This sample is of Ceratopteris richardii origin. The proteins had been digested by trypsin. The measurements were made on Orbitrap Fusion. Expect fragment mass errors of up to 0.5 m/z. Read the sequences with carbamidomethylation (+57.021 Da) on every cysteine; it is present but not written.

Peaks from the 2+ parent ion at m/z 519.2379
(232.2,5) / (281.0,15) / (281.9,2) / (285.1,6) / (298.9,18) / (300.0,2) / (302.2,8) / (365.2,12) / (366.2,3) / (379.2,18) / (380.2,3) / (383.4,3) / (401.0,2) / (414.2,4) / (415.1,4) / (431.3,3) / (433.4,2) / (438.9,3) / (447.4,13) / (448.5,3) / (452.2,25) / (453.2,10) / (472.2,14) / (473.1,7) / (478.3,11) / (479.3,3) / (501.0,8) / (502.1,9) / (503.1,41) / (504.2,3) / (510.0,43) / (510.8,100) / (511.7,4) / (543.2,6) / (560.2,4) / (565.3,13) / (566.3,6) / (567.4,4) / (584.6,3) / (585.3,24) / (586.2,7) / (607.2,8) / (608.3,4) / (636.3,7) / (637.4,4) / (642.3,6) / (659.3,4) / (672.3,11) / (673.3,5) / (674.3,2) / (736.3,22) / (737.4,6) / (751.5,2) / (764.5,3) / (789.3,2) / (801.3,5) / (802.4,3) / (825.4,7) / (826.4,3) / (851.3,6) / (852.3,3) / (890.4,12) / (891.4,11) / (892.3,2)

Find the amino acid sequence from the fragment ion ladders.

From precursor m/z 519.2379 and charge 2+, the neutral mass comes to 1036.461 Da.

y ladder (C-terminus first), start = water + proton (19.018):
y2 232.2: +213.2 = a gap, perhaps G + R, or N + V
y3 379.2: +147.0 = F
y4 478.3: +99.1 = V
y5 607.2: +128.9 = E
y6 736.3: +129.1 = E
y7 851.3: +115.0 = D
Difference between MH+ and the last y ion: 186.2 = W

b series, N-terminal end first, starting from the mass of a proton (1.007):
b2 302.2: +301.2 = a gap, perhaps D + W
b3 431.3: +129.1 = E
b4 560.2: +128.9 = E
b5 659.3: +99.1 = V
Gap from the last b ion to MH+ - H2O: 360.2 = a gap of unknown composition

From these steps alone: WDEEVF<gap 213.2>.

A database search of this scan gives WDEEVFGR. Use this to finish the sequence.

The gap of 213.2 is GR, calculated 213.123.
Its calculated mass is 1036.461 Da, and the precursor gives 1036.461.

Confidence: 99%
Matched peaks: 232.2: y2; 302.2: b2; 379.2: y3; 380.2: y3 13C; 431.3: b3; 478.3: y4; 479.3: y4 13C; 510.0: precursor-H2O++; 560.2: b4; 607.2: y5; 608.3: y5 13C; 659.3: b5; 736.3: y6; 737.4: y6 13C; 851.3: y7; 852.3: y7 13C